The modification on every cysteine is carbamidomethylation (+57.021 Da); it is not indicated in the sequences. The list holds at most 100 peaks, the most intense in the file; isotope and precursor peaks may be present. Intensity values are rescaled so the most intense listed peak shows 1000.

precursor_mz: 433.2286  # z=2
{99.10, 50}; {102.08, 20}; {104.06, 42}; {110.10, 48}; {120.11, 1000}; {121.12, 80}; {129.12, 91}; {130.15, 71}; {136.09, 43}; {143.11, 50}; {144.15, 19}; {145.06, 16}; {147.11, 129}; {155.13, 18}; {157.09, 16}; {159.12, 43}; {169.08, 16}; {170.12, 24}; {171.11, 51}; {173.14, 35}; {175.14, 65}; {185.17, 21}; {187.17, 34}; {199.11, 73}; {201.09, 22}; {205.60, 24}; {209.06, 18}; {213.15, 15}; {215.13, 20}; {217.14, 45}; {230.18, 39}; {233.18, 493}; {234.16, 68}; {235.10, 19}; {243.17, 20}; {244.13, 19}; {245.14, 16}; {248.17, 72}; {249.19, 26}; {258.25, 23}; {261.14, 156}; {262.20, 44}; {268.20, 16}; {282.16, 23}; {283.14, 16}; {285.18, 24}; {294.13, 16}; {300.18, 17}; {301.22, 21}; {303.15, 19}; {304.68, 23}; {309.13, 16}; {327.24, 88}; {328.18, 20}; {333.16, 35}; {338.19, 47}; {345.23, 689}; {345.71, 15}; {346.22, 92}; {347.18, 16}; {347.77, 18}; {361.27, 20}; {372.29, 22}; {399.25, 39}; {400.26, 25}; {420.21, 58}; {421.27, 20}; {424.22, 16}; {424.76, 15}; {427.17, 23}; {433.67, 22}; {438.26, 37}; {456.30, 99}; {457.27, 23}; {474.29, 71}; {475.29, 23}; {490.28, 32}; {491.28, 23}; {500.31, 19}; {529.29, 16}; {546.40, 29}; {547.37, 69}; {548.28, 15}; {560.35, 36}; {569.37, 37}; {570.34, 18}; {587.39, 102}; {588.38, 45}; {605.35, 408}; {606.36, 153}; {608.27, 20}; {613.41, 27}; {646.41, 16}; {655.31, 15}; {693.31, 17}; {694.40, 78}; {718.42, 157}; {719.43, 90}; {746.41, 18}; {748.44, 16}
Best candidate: FLMEPTK
Chance of being right: 99%
Could also be: none found
Modifications: none; Elemental formula: C40H64N8O11S; Precursor mass error: +1.3 ppm; Matched intensity: 44%; Backbone bonds with an ion: 6 of 6; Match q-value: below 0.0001; Precursor neutral mass: 864.443 Da; Order not fixed by the main ion series: none
Annotated peaks:
147.11 → y_1
248.17 → y_2
345.23 → y_3
474.29 → y_4
605.35 → y_5
718.42 → y_6
261.14 → b_2
129.12 → y_1-H2O
230.18 → y_2-H2O
327.24 → y_3-H2O
456.30 → y_4-H2O
587.39 → y_5-H2O
243.17 → b_2-H2O
233.18 → a_2
104.06 → imm(M)
475.29 → y_4 isotope
606.36 → y_5 isotope

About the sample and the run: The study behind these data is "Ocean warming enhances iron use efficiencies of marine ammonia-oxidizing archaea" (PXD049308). Sample source (organism): Nitrosopumilus maritimus SCM1. Sample conditions: strain: SCM1; material: whole cells; medium: trace metal clean medium with 1 mM ammonia. The protease here was trypsin. The data come from Orbitrap Fusion. MS2 resolution: low (0.5 m/z tolerance).